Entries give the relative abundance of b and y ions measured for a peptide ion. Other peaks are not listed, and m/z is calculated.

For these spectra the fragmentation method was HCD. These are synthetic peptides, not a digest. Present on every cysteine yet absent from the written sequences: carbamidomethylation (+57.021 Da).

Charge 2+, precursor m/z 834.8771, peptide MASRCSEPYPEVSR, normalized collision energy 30
175.119 31 y1
203.085 8 b2
262.151 5 y2
290.117 3 b3
361.219 34 y3
446.218 16 b4
490.262 4 y4
587.315 23 y5
590.250 5 b10(2+)
606.249 6 b5
654.771 8 b11(2+)
690.322 3 y11(2+)
693.281 7 b6
704.305 3 b12(2+)
733.838 7 y12(2+)
769.357 4 y13(2+)
822.323 65 b7
847.431 100 y7
919.376 3 b8
976.473 11 y8
1063.505 16 y9
1082.439 47 b9
1223.536 22 y10
1308.535 29 b11
1407.603 7 b12
1494.635 14 b13

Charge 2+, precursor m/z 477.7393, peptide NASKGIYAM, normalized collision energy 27
150.058 100 y1
186.087 23 b2
221.095 46 y2
273.119 2 b3
367.695 4 b7(2+)
384.159 6 y3
401.214 2 b4
403.214 3 b8(2+)
458.236 4 b5
571.320 23 b6
682.359 6 y6
734.383 37 b7
769.391 49 y7
805.420 29 b8
840.428 10 y8

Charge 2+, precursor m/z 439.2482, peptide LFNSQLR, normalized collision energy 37
175.119 23 y1
261.160 6 b2
288.203 6 y2
416.262 5 y3
503.294 25 y4
617.337 100 y5
764.405 42 y6

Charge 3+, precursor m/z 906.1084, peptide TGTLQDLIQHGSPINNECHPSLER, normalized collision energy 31
159.076 15 b2
175.119 23 y1
260.124 40 b3
304.162 5 y2
369.698 7 y6(2+)
373.208 6 b4
417.246 5 y3
449.714 6 y7(2+)
501.267 6 b5
504.278 7 y4
514.235 3 y8(2+)
571.256 3 y9(2+)
601.330 100 y5
616.294 7 b6
626.320 2 b12(2+)
628.278 12 y10(2+)
729.378 6 b7
731.388 1 b14(2+)
733.346 20 y12(2+)
738.389 25 y6
776.862 5 y13(2+)
805.373 12 y14(2+)
842.462 5 b8
873.902 31 y15(2+)
898.420 24 y7
937.932 6 y16(2+)
970.520 2 b9
994.474 13 y17(2+)
1027.463 12 y8
1051.016 9 y18(2+)
1058.497 2 b19(2+)
1107.579 3 b10
1108.529 19 y19(2+)
1141.505 14 y9
1172.559 11 y20(2+)
1229.101 5 y21(2+)
1251.633 8 b12
1255.548 22 y10
1271.603 2 b23(2+)
1279.624 2 y22(2+)
1368.632 4 y11
1461.770 2 b14
1465.685 19 y12
1552.717 4 y13
1609.739 11 y14
1746.798 3 y15
1874.856 1 y16

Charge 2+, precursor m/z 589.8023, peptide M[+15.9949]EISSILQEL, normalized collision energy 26
132.102 94 y1
261.145 37 y2
277.085 27 b2
389.203 42 y3
390.169 55 b3
477.201 16 b4
502.287 21 y4
564.233 21 b5
677.317 100 b6
790.401 54 b7
918.460 28 b8

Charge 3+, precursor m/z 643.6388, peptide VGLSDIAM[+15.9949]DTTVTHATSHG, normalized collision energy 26
157.097 15 b2
213.098 8 y2
270.181 16 b3
357.213 6 b4
401.178 5 y4
455.723 4 y9(2+)
506.246 5 y10(2+)
585.324 6 b6
609.274 13 y6
637.278 22 y12(2+)
672.796 87 y13(2+)
710.322 22 y7
729.351 37 b14(2+)
786.852 45 y15(2+)
809.390 12 y8
830.368 100 y16(2+)
886.910 19 y17(2+)
910.438 10 y9
915.420 40 y18(2+)
918.424 6 b9
1011.485 9 y10
1126.512 9 y11
1273.548 7 y12

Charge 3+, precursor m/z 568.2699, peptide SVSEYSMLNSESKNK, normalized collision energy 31
147.113 5 y1
187.108 38 b2
261.156 8 y2
274.140 3 b3
389.251 3 y3
403.182 1 b4
403.704 1 y7(2+)
460.246 6 y8(2+)
476.283 9 y4
525.766 6 y9(2+)
569.282 17 y10(2+)
605.325 4 y5
650.814 42 y11(2+)
692.357 13 y6
715.335 10 y12(2+)
758.851 100 y13(2+)
806.400 30 y7
808.385 2 y14(2+)
919.484 25 y8
1050.525 13 y9
1137.557 21 y10
1300.620 8 y11

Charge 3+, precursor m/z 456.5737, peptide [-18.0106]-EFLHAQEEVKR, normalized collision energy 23
175.119 8 y1
201.645 28 y3(2+)
259.108 3 b2
266.166 12 y4(2+)
303.214 19 y2
330.687 6 y5(2+)
354.677 3 b6(2+)
372.192 4 b3
394.717 14 y6(2+)
402.282 29 y3
419.198 6 b7(2+)
430.235 100 y7(2+)
483.719 2 b8(2+)
498.765 93 y8(2+)
509.251 30 b4
531.325 18 y4
555.307 14 y9(2+)
580.288 11 b5
597.301 9 b10(2+)
660.367 14 y5
708.346 16 b6
788.426 2 y6
837.389 14 b7
859.463 2 y7
966.432 12 b8
1065.500 1 b9

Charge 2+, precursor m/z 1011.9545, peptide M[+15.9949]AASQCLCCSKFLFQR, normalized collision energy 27
175.119 40 y1
219.080 50 b2
290.117 40 b3
303.178 40 y2
377.149 10 b4
450.246 60 y3
563.330 50 y4
665.238 10 b6
710.398 80 y5
759.854 30 y11(2+)
778.322 10 b7
823.884 20 y12(2+)
838.493 20 y6
867.400 90 y13(2+)
902.918 100 y14(2+)
925.525 20 y7
938.437 20 y15(2+)
1085.556 50 y8
1245.587 80 y9
1313.510 10 b11
1358.671 30 y10
1518.701 60 y11
1573.663 10 b13
1646.760 30 y12
1733.792 30 y13

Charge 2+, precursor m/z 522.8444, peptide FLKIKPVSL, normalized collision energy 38
132.102 38 y1
219.134 73 y2
261.160 24 b2
318.202 4 y3
364.247 8 b6(2+)
389.255 15 b3
392.768 17 y7(2+)
413.781 4 b7(2+)
415.255 100 y4
449.310 6 y8(2+)
502.339 43 b4
543.350 58 y5
630.434 4 b5
656.434 30 y6
727.487 2 b6
784.529 57 y7
826.555 8 b7
897.613 7 y8
913.587 3 b8

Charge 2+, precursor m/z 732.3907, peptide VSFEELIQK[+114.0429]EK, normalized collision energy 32
147.113 11 y1
187.108 18 b2
276.155 11 y2
334.176 4 b3
380.222 2 y5(2+)
463.219 10 b4
518.293 52 y3
565.806 2 y8(2+)
592.261 11 b5
639.340 8 y9(2+)
646.352 71 y4
659.338 2 b10(2+)
682.856 5 y10(2+)
705.345 12 b6
759.436 100 y5
818.429 3 b7
872.520 69 y6
1001.563 73 y7
1130.605 54 y8
1277.674 22 y9
1364.706 16 y10

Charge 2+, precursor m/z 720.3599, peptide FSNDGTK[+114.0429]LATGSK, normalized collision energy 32
147.113 33 y1
235.108 41 b2
291.166 52 y3
392.214 70 y4
463.251 89 y5
488.775 16 y9(2+)
576.335 82 y6
603.310 44 y11(2+)
646.826 36 y12(2+)
818.473 50 y7
919.521 36 y8
976.542 100 y9
1091.569 76 y10
1205.612 24 y11